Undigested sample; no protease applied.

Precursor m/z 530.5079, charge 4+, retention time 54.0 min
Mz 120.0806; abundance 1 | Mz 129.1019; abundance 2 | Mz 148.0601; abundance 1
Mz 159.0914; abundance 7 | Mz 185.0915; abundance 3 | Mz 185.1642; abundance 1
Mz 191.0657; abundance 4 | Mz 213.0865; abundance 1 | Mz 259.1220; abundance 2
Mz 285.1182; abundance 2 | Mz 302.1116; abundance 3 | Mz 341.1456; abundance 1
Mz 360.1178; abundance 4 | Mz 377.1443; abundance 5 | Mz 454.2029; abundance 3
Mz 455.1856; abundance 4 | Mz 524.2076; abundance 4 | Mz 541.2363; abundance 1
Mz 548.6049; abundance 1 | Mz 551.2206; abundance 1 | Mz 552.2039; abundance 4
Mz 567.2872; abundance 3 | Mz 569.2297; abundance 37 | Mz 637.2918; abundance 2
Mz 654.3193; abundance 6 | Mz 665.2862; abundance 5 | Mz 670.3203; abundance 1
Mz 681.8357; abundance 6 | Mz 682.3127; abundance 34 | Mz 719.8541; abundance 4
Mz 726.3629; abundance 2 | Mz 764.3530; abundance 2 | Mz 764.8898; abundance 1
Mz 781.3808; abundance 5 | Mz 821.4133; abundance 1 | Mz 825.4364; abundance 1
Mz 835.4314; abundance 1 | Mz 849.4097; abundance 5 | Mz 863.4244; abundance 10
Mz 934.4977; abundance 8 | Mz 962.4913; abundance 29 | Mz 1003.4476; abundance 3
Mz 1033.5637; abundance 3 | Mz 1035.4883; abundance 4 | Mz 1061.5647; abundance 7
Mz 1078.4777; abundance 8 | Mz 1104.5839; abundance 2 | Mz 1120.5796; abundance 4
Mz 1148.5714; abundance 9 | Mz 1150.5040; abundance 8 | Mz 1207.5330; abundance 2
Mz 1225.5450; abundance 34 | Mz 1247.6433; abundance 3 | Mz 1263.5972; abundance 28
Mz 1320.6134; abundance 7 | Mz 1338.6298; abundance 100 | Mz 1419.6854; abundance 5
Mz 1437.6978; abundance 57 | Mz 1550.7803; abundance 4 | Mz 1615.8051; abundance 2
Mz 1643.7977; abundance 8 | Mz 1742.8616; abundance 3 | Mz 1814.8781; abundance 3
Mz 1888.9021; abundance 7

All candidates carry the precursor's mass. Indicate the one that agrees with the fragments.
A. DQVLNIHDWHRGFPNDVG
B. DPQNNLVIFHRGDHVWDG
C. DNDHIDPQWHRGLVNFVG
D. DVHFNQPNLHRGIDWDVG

B, sequence DPQNNLVIFHRGDHVWDG.

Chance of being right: 98%
Ion assignments: 191.0657: y2; 377.1443: y3; 1078.4777: y9; 1225.5450: y10; 1338.6298: y11; 1437.6978: y12; 1550.7803: y13; 213.0865: b2; 341.1456: b3; 455.1856: b4; 569.2297: b5; 682.3127: b6; 781.3808: b7; 1643.7977: b14; 548.6049: b14^3+; 1742.8616: b15; 1207.5330: y10-18; 1320.6134: y11-18; 1419.6854: y12-18; 1888.9021: y16-18; 551.2206: b5-18; 552.2039: b5-17; 665.2862: b6-17; 764.3530: b7-17; 863.4244: b15-17^2+; 185.0915: a2; 541.2363: a5; 654.3193: a6; 1615.8051: a14; 302.1116: internal WD; 454.2029: internal PQNN; 567.2872: internal PQNNL; 120.0806: imm. F; 159.0914: imm. W